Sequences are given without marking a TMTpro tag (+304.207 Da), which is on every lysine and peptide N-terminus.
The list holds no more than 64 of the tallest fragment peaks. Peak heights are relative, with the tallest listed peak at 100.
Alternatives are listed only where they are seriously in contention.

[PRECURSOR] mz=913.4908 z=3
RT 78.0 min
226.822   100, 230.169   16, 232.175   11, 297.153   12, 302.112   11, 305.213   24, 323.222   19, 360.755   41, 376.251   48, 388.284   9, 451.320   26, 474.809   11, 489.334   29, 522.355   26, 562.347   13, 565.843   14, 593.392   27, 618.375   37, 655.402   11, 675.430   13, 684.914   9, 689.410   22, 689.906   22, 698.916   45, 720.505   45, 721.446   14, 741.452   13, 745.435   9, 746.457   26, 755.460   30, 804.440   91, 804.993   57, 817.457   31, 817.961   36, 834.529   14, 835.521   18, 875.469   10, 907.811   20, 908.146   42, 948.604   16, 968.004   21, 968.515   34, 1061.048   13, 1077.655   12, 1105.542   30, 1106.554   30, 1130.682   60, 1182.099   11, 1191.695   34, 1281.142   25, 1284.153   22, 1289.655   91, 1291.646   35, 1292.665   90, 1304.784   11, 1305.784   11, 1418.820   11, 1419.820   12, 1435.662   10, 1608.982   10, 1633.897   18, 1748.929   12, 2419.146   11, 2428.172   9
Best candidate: ALEADWDSQNINELDKLR
Chance of being right: 99%
Other contenders: nothing close
Modifications: only the fixed ones | Elemental formula: C107[13C]14H194N28[15N]4O39 | Matched intensity: 44% | Bond coverage: 14 of 17 | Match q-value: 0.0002 | Organism: Bdellovibrio bacteriovorus | Stretches of unproven order: S8-Q9, K16-R18
Marked peaks:
305.213,whole tag
360.755,y3^2
376.251,b1
474.809,y5^2
489.334,b2
618.375,b3
689.410,b4
720.505,y3
804.440,b5
817.457,y11^2
817.961,y11^2 13C
835.521,y4
907.811,parent-NH3^3
908.146,parent-NH3^3 13C
948.604,y5
968.004,y13^2
1061.048,y15^2
1077.655,y6
1105.542,b7
1106.554,b7 13C
1182.099,y17^2
1191.695,y7
1304.784,y8
1305.784,y8 13C
1418.820,y9
1419.820,y9 13C
1633.897,y11
1748.929,y12

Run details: The sample analysed here came from Bdellovibrio bacteriovorus HD100. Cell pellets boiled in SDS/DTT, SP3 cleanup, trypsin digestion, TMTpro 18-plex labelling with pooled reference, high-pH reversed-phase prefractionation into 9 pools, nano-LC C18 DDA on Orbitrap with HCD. Sample details: strain: HD100 and K-12 MG1655; material: cell pellet; genotype: wild type; medium: Ca/HEPES buffer. The proteins were cleaved with trypsin. MS used: Orbitrap Fusion Lumos.